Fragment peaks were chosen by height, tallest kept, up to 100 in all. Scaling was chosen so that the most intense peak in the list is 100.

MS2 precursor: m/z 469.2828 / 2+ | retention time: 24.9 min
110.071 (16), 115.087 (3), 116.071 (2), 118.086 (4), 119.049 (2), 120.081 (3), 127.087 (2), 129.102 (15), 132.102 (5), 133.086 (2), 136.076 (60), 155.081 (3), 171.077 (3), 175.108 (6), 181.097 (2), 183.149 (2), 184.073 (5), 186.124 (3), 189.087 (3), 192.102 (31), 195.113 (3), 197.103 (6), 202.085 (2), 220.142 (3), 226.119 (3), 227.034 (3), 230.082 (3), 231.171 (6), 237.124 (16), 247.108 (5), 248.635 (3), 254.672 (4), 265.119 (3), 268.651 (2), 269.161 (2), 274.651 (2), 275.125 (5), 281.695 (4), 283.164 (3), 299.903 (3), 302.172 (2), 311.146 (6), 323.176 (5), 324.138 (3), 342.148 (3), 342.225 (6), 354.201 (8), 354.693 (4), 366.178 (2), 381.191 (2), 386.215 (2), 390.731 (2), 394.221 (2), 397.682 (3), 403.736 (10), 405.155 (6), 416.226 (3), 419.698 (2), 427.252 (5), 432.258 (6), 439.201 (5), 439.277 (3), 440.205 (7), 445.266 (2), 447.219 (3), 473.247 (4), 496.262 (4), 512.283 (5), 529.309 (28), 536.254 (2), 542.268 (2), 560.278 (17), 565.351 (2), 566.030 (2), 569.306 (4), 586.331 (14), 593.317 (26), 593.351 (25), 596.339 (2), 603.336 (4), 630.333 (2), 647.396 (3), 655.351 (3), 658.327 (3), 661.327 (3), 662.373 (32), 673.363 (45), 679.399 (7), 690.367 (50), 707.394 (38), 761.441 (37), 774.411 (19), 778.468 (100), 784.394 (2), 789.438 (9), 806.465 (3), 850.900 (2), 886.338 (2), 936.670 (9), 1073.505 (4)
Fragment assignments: y1 at 132.10, b2-NH3 at 197.10, b4++ at 220.14, y2 at 231.17, b3 at 342.23, b7++ at 354.20, internal PPGN at 366.18, b8++ at 403.74, y8-NH3++ at 432.26, b4 at 439.28, b6 at 593.35, y6 at 596.34, a7 at 679.40, b7-NH3 at 690.37, b7 at 707.39, a8 at 778.47, b8-NH3 at 789.44, b8 at 806.47
Likeliest peptide: GRKPPGNVI, probability 0.99
Mods: none
Chemical formula: C41H72N14O11
Intensity explained: 33%
Cleavages seen: 5 of 8
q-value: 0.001
From protein: Transcription factor HIVEP2 (HIVEP2, P31629)
Residues: 791-799
Species: Homo sapiens
Observed mass: 936.551 Da

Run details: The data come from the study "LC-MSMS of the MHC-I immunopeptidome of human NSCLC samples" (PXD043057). Species: Homo sapiens. Sample details: material: lung tumor tissue; clinical group: non-small cell lung carcinoma; extract: MHC class I immunoprecipitation (W6/32), eluted peptides. No protease digestion was performed before the peptides were measured. Source instrument: orbitrap.